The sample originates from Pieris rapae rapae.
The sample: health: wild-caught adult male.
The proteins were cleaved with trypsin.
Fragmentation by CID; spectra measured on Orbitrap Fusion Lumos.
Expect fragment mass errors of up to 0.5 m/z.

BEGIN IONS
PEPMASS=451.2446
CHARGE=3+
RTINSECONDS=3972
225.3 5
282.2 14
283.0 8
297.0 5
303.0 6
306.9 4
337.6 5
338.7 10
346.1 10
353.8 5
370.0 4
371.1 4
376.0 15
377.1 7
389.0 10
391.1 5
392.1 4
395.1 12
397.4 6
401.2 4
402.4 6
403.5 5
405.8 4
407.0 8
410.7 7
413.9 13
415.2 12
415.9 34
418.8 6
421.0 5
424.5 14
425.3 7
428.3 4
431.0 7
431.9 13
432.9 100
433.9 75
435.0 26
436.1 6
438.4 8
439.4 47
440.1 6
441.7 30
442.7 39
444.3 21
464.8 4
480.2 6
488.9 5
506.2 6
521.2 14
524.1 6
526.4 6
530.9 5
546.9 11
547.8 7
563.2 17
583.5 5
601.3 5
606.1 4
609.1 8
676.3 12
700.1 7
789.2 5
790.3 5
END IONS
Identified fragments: {"y4": 563.2, "y4(2+)": 282.2, "b4": 389.0, "b8(2+)": 395.1, "b9-H2O(2+)": 442.7, "b7(2+) or y5(2+)": 338.7, "y5 or b7": 676.3}
Match: VSTTDTAIIFQR
Chance of being right: 98%
Modified residues: none
Formula: C59H98N16O20
Theoretical neutral mass: 1350.7143 Da
Precursor error: -1.7 ppm
Matched intensity: 15%
Bonds covered: 2 of 11
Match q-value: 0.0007
Protein match: TPPP family protein (PIBRA_LOCUS7890, A0A9P0XB11)
Observed mass: 1350.712 Da
Residues the ladder does not order: V1-T4, D5-I8, I9-R12